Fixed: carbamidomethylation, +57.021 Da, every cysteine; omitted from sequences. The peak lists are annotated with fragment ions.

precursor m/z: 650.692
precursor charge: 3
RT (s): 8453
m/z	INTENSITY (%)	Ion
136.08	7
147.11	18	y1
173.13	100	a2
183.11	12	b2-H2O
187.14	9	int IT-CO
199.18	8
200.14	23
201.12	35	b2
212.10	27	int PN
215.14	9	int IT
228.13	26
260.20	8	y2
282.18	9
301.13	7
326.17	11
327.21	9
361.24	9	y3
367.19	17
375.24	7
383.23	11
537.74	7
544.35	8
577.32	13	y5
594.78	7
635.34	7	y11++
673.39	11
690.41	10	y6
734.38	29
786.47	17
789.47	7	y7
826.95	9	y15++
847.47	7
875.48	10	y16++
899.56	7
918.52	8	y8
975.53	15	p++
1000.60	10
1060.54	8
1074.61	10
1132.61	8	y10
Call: TVPNVGLHDVEVITDTLK
Confidence: 99%
Competing matches: none found
Calculated mass: 1949.0470 Da | Observed mass: 1949.054 Da | Order not fixed by the main ion series: T1-V2, N4-L7, D9-V10, T14-D15

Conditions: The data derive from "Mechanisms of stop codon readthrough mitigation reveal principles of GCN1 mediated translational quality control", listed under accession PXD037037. The study's record names Caenorhabditis elegans and Homo sapiens. The digest was prepared with trypsin. Run on Q Exactive HF, fragmented with HCD.